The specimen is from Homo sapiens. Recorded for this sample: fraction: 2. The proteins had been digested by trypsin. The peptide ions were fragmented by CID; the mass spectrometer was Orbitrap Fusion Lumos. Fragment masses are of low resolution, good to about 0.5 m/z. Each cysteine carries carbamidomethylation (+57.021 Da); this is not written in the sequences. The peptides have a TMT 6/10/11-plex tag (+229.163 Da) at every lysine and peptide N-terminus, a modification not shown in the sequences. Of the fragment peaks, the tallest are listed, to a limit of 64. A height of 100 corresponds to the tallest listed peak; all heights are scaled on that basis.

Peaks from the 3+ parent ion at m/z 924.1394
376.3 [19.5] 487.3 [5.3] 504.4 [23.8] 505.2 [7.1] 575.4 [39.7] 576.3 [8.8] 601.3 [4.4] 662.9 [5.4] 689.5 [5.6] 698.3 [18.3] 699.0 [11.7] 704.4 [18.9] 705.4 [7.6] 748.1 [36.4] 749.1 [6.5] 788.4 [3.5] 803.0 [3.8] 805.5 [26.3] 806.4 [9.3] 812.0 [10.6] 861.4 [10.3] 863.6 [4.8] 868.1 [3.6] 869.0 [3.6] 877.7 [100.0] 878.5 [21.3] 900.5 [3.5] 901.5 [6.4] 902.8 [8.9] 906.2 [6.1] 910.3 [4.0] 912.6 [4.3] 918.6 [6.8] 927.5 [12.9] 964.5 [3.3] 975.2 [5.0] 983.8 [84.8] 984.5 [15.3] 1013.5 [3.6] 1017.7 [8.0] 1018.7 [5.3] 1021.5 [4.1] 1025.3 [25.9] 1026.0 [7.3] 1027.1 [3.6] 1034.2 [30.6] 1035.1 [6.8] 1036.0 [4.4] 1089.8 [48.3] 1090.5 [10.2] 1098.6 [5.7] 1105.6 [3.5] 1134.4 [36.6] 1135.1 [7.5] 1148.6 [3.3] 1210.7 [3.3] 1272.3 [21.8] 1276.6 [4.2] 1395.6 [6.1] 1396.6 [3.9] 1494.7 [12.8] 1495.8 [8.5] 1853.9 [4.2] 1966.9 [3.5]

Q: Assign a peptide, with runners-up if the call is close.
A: ELEFDTNMDAVQMVITEAQK (confidence 99%)

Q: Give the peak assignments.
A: 376.3 y1 | 487.3 y2-17 | 504.4 y2 | 505.2 y2 isotope | 575.4 y3 | 576.3 y3 isotope | 601.3 b3 | 689.5 b10-18(2+) | 698.3 b10(2+) | 704.4 y4 | 705.4 y4 isotope | 748.1 b11(2+) | 788.4 y5-17 | 803.0 b12-18(2+) | 805.5 y5 | 806.4 y5 isotope | 812.0 b12(2+) | 863.6 b5 | 877.7 b13(2+) | 900.5 y6-18 | 901.5 y6-17 | 918.6 y6 | 964.5 b6 | 983.8 b15(2+) | 1017.7 y7 | 1018.7 y7 isotope | 1025.3 b16-18(2+) | 1034.2 b16(2+) | 1089.8 b17-18(2+) | 1098.6 b17(2+) | 1134.4 b18(2+) | 1148.6 y8 | 1276.6 y9 | 1395.6 b10 | 1396.6 b10 isotope | 1494.7 b11 | 1495.8 b11 isotope

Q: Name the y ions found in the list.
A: y1, y2, y3, y4, y5, y6, y7, y8 and y9.

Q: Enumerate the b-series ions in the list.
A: b3, b5, b6, b10, b11, b12, b13, b15, b16, b17 and b18.